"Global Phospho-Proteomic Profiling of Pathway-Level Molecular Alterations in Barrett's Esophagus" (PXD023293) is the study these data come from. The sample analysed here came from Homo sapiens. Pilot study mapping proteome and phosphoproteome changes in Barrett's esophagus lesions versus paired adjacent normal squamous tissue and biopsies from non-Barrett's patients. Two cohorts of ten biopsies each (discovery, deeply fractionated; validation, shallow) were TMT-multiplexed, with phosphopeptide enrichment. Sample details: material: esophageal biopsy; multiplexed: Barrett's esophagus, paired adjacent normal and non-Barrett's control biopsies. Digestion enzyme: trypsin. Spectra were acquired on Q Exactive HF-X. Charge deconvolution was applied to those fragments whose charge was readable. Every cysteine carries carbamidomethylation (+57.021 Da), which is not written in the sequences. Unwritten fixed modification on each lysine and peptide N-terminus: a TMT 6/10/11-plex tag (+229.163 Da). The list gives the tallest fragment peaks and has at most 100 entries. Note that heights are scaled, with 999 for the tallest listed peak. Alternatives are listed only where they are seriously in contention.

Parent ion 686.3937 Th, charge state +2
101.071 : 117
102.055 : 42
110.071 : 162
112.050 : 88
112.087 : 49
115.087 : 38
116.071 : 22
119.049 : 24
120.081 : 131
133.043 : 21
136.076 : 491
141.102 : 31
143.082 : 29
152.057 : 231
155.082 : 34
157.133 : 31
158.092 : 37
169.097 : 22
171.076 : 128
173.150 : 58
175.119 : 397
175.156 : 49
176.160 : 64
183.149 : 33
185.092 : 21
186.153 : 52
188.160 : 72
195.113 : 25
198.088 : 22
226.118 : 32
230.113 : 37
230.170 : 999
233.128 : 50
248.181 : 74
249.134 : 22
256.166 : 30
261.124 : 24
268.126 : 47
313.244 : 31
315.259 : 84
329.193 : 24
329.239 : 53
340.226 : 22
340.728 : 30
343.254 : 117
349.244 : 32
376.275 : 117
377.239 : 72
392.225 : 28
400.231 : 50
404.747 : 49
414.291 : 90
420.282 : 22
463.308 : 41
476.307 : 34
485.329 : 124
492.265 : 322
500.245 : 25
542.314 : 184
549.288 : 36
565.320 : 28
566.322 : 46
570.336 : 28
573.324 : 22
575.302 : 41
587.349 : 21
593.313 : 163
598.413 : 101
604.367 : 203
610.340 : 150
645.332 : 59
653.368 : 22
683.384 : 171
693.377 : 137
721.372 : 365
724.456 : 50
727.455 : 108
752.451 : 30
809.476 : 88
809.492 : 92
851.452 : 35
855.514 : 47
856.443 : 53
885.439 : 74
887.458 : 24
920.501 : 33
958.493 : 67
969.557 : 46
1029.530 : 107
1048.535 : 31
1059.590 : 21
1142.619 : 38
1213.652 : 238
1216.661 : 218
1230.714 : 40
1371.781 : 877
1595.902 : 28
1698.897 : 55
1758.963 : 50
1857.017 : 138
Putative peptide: LAALEQNVER
Assignment confidence: strong
Explained intensity: 37% | Bond coverage: 8 of 9 | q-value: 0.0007 | Protein: Bromodomain adjacent to zinc finger domain protein 2A (BAZ2A, Q9UIF9) | Stretches of unproven order: V8-E9
Ions assigned: imm(Q) = 101.071 | imm(E) = 102.055 | imm(R-NH3) = 112.087 | y(1)-NH3 = 158.092 | y(1) = 175.119 | tag ion = 230.170 | a(1) = 315.259 | b(1) = 343.254 | b(2) = 414.291 | b(3) = 485.329 | y(4)-NH3 = 500.245 | b(4) = 598.413 | y(5) = 645.332 | b(5) = 727.455 | b(6) = 855.514 | y(7) = 887.458 | y(8) = 958.493 | b(7) = 969.557 | y(9) = 1029.530 | parent = 1371.781